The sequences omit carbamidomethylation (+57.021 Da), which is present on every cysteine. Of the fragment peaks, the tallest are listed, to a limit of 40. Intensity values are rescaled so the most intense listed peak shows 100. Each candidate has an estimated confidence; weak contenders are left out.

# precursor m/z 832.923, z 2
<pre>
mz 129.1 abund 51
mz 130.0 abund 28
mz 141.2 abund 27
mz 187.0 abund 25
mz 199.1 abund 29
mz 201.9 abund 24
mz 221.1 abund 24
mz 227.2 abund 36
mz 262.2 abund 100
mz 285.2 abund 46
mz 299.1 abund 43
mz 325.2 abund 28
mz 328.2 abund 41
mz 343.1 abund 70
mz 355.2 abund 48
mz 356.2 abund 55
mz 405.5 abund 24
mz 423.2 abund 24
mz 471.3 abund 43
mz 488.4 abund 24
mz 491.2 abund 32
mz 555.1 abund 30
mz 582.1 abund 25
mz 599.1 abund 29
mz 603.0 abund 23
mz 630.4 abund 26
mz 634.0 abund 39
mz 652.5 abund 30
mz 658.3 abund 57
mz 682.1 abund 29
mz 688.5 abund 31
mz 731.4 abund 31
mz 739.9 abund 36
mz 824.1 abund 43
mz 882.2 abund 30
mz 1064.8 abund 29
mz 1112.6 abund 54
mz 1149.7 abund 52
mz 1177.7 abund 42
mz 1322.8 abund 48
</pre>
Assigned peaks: y2 +SR = 262.2, y4 +PE = 488.4, y6 +SI = 688.5, y10 = 1112.6, y12 +PI = 1322.8, y13²⁺ +R = 739.9, b2 +GE = 187.0, b3 +R = 343.1, b10 = 1064.8, b11 +I = 1177.7, b3-H2O = 325.2, b4-NH3 = 423.2, p-H2O²⁺ = 824.1
Best candidate: GERPIFGGYSIPESR - 99%
Formula: C74H113N21O23
Explained intensity: 37%
Neutral mass: 1663.831 Da
Stretches of unproven order: G1-E2, P4-I5, F6-Y9, P12-E13, S14-R15

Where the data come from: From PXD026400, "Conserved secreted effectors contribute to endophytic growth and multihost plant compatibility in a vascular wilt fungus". Species sampled: Fusarium oxysporum f. sp. lycopersici 4287. Conditions of this sample: strain: 4287; extract: secreted proteins, 3 kDa cutoff concentrate, in-gel trypsin digest. Enzymatic digestion was performed using trypsin. Acquisition was done on LTQ Orbitrap Elite. MS2 resolution: low (0.5 m/z tolerance).